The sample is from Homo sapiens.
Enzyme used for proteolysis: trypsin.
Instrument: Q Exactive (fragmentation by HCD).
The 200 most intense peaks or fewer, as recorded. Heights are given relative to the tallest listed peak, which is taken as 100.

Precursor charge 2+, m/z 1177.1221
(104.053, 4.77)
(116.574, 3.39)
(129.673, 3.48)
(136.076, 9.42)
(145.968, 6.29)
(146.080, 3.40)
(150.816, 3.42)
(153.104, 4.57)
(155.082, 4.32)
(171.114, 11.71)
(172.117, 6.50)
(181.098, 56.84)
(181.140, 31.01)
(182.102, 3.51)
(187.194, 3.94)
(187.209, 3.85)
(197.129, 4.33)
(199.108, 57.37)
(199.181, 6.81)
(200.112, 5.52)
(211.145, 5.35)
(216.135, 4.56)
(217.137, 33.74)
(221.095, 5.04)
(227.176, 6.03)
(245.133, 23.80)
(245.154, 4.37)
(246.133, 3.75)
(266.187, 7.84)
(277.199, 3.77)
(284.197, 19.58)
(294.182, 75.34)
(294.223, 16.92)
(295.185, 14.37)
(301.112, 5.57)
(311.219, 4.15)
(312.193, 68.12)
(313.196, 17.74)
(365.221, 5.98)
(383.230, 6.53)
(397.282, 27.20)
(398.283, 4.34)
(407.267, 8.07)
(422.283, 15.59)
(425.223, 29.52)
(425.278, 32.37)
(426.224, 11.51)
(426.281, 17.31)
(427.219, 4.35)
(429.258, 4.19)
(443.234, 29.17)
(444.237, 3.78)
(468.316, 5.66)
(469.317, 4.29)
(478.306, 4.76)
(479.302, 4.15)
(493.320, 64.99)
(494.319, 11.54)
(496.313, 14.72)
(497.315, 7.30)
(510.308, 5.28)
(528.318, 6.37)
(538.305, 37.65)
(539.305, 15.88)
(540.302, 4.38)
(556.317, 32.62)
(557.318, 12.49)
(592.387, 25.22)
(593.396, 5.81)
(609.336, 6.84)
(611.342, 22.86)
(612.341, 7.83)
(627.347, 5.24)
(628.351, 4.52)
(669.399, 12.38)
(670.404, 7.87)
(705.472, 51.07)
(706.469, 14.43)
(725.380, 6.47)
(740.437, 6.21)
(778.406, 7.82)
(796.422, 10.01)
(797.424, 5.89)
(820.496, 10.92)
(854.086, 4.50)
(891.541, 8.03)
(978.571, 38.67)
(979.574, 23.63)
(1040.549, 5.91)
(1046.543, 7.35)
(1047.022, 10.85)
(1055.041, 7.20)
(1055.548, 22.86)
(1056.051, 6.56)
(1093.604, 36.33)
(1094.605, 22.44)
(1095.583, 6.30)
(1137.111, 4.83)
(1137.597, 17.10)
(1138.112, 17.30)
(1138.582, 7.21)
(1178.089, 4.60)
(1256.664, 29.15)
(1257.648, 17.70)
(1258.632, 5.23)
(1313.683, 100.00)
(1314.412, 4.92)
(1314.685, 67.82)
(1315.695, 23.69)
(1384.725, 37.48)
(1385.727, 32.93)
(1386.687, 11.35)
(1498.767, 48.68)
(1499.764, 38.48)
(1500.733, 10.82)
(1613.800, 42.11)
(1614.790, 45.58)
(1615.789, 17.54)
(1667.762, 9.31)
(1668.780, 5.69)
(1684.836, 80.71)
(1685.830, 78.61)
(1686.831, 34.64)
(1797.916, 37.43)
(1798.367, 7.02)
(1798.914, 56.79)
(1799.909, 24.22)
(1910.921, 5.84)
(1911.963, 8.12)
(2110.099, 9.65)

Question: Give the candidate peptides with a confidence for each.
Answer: MLPTIIADNAGYDSADLVAQLR[Label:13C(6)] 0.90

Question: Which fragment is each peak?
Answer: 104.053 -> Imm-M; 136.076 -> Imm-Y; 171.114 -> internal VA; 181.098 -> internal PT-18; 181.140 -> y1; 182.102 -> internal PT-18 13C; 199.108 -> internal PT; 199.181 -> internal II-28; 200.112 -> internal PT 13C; 211.145 -> internal LP; 217.137 -> a2; 221.095 -> internal GY; 227.176 -> internal II; 245.133 -> b2; 277.199 -> y2-17; 284.197 -> internal LVA; 294.182 -> internal LPT-18; 294.223 -> y2; 295.185 -> internal LPT-18 13C; 312.193 -> internal LPT; 313.196 -> internal LPT 13C; 422.283 -> y3; 425.223 -> b4-18; 425.278 -> internal LPTI; 426.224 -> b4-18 13C; 426.281 -> internal LPTI 13C; 443.234 -> b4; 444.237 -> b4 13C; 493.320 -> y4; 494.319 -> y4 13C; 496.313 -> internal PTIIA; 497.315 -> internal PTIIA 13C; 538.305 -> b5-18; 539.305 -> b5-18 13C; 556.317 -> b5; 557.318 -> b5 13C; 592.387 -> y5; 593.396 -> y5 13C; 611.342 -> internal PTIIAD; 612.341 -> internal PTIIAD 13C; 669.399 -> b6; 670.404 -> b6 13C; 705.472 -> y6; 706.469 -> y6 13C; 740.437 -> b7; 820.496 -> y7; 891.541 -> y8; 978.571 -> y9; 979.574 -> y9 13C; 1040.549 -> b10; 1046.543 -> y20-17(2+); 1055.041 -> y20(2+); 1093.604 -> y10; 1094.605 -> y10 13C; 1256.664 -> y11; 1313.683 -> y12; 1314.685 -> y12 13C; 1315.695 -> y12 13C2; 1384.725 -> y13; 1385.727 -> y13 13C; 1498.767 -> y14; 1499.764 -> y14 13C; 1613.800 -> y15; 1614.790 -> y15 13C; 1615.789 -> y15 13C2; 1684.836 -> y16; 1685.830 -> y16 13C; 1686.831 -> y16 13C2; 1797.916 -> y17; 1798.914 -> y17 13C; 1799.909 -> y17 13C2

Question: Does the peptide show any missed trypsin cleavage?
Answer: There are none.